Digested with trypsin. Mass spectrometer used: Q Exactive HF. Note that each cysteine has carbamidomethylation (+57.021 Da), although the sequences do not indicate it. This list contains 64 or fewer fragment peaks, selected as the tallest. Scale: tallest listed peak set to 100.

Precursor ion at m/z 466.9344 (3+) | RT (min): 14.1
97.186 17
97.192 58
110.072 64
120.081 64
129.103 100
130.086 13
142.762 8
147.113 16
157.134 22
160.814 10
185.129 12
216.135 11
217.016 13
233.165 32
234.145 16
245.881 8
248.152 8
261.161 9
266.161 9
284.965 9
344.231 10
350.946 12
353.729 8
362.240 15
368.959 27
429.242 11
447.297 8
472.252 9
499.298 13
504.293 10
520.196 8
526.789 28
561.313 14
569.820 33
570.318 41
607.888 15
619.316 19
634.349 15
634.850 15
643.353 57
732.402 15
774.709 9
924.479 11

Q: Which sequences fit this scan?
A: LFSRVEPAHKSK
Certainty: near certain, 99%

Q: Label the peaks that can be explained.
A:
Imm-H: 110.072
Imm-F: 120.081
y1-H2O: 129.103
y1-NH3: 130.086
y1: 147.113
y2-H2O: 216.135
a2: 233.165
y2: 234.145
b2: 261.161
internal-HK: 266.161
y3-H2O: 344.231
y3: 362.240
y11+++: 429.242
internal-SRVE: 472.252
y4: 499.298
b4: 504.293
y10++: 569.820
y10++ M+1: 570.318
y11-H2O++: 634.349
y11-H2O++ M+1: 634.850
y11++: 643.353
b6: 732.402